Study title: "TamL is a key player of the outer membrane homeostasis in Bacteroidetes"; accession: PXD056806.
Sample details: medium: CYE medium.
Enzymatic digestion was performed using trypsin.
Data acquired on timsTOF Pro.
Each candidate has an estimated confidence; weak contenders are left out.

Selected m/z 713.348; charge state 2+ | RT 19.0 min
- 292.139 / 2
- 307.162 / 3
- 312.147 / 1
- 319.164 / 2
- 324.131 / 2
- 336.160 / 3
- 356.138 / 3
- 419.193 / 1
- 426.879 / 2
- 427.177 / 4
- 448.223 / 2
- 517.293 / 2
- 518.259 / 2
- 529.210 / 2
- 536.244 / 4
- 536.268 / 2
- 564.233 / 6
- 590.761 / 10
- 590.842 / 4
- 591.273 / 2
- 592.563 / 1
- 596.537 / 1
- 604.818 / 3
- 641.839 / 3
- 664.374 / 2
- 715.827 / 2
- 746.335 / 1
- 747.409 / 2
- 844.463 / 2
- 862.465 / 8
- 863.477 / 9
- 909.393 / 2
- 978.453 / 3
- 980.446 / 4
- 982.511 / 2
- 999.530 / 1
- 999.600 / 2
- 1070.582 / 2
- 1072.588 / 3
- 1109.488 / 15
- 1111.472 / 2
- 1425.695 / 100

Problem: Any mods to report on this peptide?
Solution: No, none to report.

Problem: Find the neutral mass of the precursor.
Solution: Neutral mass = 2 × (m/z − 1.00728) = 1424.681 Da.

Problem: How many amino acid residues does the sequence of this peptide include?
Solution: 13 residues.

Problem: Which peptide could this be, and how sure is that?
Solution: MSHAHPTFAEAVK
Match probability: 0.99

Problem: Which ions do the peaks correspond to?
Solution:
1425.695  p
1109.488  b10
590.761  b11^2
862.465  y8
564.233  b5
427.177  b4
980.446  b9
356.138  b3
909.393  b8
664.374  y6
982.511  y9-17
517.293  y5
1070.582  y10
747.409  y7-18
844.463  y8-18
999.530  y9
419.193  int(FAEA)

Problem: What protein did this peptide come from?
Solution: Dihydrolipoyl dehydrogenase (SAMN05444388_106129, A0A1M5Q0I2), residues 441 to 453 (other genes whose proteins hold it: 1).